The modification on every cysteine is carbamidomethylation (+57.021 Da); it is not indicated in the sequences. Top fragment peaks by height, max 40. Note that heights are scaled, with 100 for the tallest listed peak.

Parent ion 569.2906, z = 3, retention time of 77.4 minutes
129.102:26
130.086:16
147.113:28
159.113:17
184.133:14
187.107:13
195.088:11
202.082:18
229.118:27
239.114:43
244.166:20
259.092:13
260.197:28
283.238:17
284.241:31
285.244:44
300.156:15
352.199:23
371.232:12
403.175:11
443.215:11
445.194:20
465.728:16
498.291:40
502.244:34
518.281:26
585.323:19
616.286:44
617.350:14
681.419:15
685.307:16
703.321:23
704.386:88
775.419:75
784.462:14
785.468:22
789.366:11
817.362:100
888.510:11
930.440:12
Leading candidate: DRMVNSNLASVEELK at M+1 [good]
Modifications: none
Matched intensity: 67%
Bond coverage: 11 of 14
Species: Homo sapiens
Observed mass: 1704.850 Da (M+1 peak)
Order taken from the database: D1-M3
Ion assignments: 147.113 [y1], 260.197 [y2], 518.281 [y4], 617.350 [y5], 704.386 [y6], 775.419 [y7], 888.510 [y8], 403.175 [b3], 502.244 [b4], 616.286 [b5], 703.321 [b6], 817.362 [b7], 930.440 [b8], 465.728 [b8++], 129.102 [y1-H2O], 130.086 [y1-NH3], 371.232 [y3-H2O], 685.307 [b6-H2O], 789.366 [a7], 159.113 [SV-CO internal], 187.107 [SV internal], 202.082 [NS internal], 229.118 [VE internal], 259.092 [EE internal], 445.194 [SVEE internal]

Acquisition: The biological material was derived from Homo sapiens. Recorded for this sample: method: Q Exactive, LC-MS/MS. Cleaved with trypsin. Fragmentation mode: HCD.